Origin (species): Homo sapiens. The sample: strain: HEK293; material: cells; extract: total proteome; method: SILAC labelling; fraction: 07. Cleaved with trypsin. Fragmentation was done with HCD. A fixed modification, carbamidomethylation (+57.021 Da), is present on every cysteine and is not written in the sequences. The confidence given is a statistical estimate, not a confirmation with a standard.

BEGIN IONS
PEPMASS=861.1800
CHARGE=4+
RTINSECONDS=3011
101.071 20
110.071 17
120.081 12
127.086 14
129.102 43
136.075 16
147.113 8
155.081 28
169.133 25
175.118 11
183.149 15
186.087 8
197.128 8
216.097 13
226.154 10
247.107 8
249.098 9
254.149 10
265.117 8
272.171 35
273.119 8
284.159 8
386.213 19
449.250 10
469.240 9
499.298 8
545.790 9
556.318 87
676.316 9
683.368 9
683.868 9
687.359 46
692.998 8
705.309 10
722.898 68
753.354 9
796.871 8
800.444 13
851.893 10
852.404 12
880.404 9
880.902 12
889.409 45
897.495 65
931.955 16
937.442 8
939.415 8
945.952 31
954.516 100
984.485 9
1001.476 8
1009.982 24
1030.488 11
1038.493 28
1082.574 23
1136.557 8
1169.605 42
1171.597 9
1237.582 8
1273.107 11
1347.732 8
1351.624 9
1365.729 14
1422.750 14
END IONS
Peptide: GMQGPPHPHGIQGGPGSQGIQGPVSQGPLMGLNPR isolated at M+1
Estimated confidence: high
Alternative assignments: none found
Chemical formula: C147H234N48O44S2
Monoisotopic mass: 3439.6990 Da
Matched intensity: 76%
Backbone bonds with an ion: 21 of 34
From protein: pre-mRNA 3' end processing protein WDR33 (WDR33, Q9C0J8)
Location: 748-782
Taxon: Homo sapiens
Order not shown by the fragments: G1-H7, P8-H9, G10-Q12, P15-G16, Q18-G19, P23-V24
Assignments: 101.071: immonium Q, 110.071: immonium H, 127.086: int(GP-CO), 155.081: int(GP), 169.133: int(PV-CO), 175.118: y(1), 186.087: int(QG), 197.128: int(PV), 216.097: int(SQ), 254.149: int(GPV), 272.171: y(2), 273.119: int(GSQ), 284.159: int(PVS), 386.213: y(3), 449.250: y(8)^2, 469.240: int(PVSQG), 499.298: y(4), 556.318: y(5), 676.316: b(14)^2, 683.368: y(13)^2, 683.868: y(13)^2 13C, 687.359: y(6), 705.309: b(7), 753.354: b(16)^2, 796.871: b(17)^2, 800.444: y(7), 851.893: b(18)-H2O^2, 880.404: b(19)-H2O^2, 880.902: b(19)-NH3^2, 889.409: b(19)^2, 897.495: y(8), 937.442: b(20)-NH3^2, 939.415: b(9), 945.952: b(20)^2, 954.516: y(9), 1001.476: b(21)-NH3^2, 1009.982: b(21)^2, 1038.493: b(22)^2, 1082.574: y(10), 1136.557: b(24)^2, 1169.605: y(11), 1237.582: b(12), 1351.624: b(14), 1365.729: y(13), 1422.750: y(14)